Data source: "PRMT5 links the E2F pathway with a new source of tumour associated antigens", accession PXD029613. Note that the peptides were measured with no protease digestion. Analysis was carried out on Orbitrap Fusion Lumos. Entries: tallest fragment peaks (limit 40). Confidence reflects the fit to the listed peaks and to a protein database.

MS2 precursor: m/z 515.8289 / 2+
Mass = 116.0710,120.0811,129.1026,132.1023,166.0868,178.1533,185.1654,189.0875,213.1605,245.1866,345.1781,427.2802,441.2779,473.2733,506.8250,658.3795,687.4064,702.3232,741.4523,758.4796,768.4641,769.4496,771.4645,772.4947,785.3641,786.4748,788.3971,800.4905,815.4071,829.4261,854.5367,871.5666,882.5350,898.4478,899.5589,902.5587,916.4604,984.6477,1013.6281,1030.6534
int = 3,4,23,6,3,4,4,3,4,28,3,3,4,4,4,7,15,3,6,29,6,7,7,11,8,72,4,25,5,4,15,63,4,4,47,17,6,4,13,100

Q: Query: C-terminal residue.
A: Leucine or isoleucine [L/I].

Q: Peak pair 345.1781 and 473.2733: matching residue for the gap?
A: The observed gap, 128.0952, agrees with the residue mass of lysine (K), 128.0950.

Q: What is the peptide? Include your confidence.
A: {"KTDKTLVLL": 0.99}

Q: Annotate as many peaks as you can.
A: y1 +L (132.1023) | y2 +L (245.1866) | y8 (902.5587) | b3 +KTD (345.1781) | b4 +K (473.2733) | b6 +TL (687.4064) | b7 +V (786.4748) | b8 +L (899.5589) | b7-H2O (768.4641) | b7-NH3 (769.4496) | b8-NH3 (882.5350) | b8-H2O++ (441.2779) | a7 (758.4796) | a8 (871.5666) | precursor-H2O++ (506.8250) | precursor (1030.6534)

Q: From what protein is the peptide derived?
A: Profilin-1 (PFN1, P07737), residues 105 to 113.

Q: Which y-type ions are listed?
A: y1, y2 and y8.

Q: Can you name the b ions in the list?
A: b3, b4, b6, b7 and b8.

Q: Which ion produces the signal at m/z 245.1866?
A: The peak at m/z 245.1866 is y2: the last 2 residues (LL), charge 1+.